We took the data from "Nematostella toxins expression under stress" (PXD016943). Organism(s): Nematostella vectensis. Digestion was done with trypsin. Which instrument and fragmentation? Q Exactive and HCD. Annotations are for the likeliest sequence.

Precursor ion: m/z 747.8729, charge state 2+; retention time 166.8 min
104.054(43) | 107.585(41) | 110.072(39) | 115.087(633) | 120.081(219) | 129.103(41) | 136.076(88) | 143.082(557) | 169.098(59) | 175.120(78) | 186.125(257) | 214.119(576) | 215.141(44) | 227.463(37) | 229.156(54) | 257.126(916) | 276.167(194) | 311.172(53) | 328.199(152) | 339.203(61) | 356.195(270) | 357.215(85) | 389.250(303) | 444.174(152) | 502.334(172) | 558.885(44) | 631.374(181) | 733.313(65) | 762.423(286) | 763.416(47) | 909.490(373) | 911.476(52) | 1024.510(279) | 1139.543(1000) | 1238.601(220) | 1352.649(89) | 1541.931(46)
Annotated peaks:
m/z 175.120: y1+ +R
m/z 276.167: y2+ +T
m/z 389.250: y3+ +L
m/z 502.334: y4+ +I
m/z 631.374: y5+ +E
m/z 762.423: y6+ +M
m/z 909.490: y7+ +F
m/z 1024.510: y8+ +D
m/z 1139.543: y9+ +D
m/z 1238.601: y10+ +V
m/z 1352.649: y11+ +N
m/z 143.082: b1+ +[Carbamyl]-V
m/z 257.126: b2+ +N
m/z 356.195: b3+ +V
m/z 733.313: b6+ +DDF
m/z 115.087: a1+
m/z 328.199: a3+
m/z 186.125: internal-NV-CO
m/z 214.119: internal-NV
m/z 215.141: internal-LT
m/z 444.174: internal-NVDD
m/z 104.054: imm(M)
m/z 120.081: imm(F)
Putative IDs:
- [Carbamyl]-VNVDDFMEILTR - 0.90
Elemental formula: C64H103N17O22S; Theoretical neutral mass: 1493.7184 Da; Precursor mass error: +8.6 ppm; Share of listed intensity explained: 90%; Backbone bonds with an ion: 11 of 11; From protein: Uncharacterized protein (NEMVEDRAFT_v1g243450, A7S7W7); Position in protein: 634-645; Species: Nematostella vectensis